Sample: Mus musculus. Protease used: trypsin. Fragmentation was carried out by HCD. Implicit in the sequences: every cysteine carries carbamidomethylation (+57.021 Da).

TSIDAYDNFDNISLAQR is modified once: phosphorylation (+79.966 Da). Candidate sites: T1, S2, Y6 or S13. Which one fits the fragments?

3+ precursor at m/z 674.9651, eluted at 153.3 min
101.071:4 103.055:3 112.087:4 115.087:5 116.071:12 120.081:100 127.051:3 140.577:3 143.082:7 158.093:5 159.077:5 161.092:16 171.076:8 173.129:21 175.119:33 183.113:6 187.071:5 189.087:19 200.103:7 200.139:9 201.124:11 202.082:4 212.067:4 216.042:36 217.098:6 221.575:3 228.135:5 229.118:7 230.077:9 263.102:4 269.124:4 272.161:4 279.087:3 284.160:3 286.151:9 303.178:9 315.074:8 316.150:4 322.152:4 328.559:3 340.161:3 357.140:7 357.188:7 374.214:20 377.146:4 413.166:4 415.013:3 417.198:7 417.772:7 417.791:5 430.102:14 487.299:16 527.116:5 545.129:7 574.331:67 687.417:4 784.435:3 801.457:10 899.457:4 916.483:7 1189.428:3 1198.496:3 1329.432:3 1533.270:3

Judged by b2 at 189.087 and b4 at 417.198, the fit is to Y6 and not to S2. Compatible with b2 at 189.087 and b4 at 417.198: Y6. Not compatible: T1. On the basis of y5 at 574.331, y7 at 801.457 and y8 at 916.483, the site that fits is Y6, not S13. The modification sits at Y6, so the peptide is TSIDAY(+79.97)DNFDNISLAQR.

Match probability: 99%
Peak labels:
- Q immonium, 101.071
- R-17 immonium, 112.087
- F immonium, 120.081
- y1-17, 158.093
- internal DA-28, 159.077
- a2, 161.092
- b2-18, 171.076
- internal SI-28, 173.129
- y1, 175.119
- internal SI-18, 183.113
- internal DA, 187.071
- b2, 189.087
- internal AQ, 200.103
- internal NI-28, 200.139
- internal SI, 201.124
- internal DN-28, 202.082
- Y(ph) immonium, 216.042
- internal NI, 228.135
- internal ID, 229.118
- internal DN, 230.077
- internal FD, 263.102
- internal SLA, 272.161
- b3-18, 284.160
- y2-17, 286.151
- y2, 303.178
- internal AY(+79.97), 315.074
- internal SID, 316.150
- y3-17, 357.188
- y3, 374.214
- internal DNF, 377.146
- b4, 417.198
- internal DAY(+79.97), 430.102
- y4, 487.299
- internal DAY(+79.97)D, 545.129
- y5, 574.331
- y6, 687.417
- y7-17, 784.435
- y7, 801.457
- y8-17, 899.457
- y8, 916.483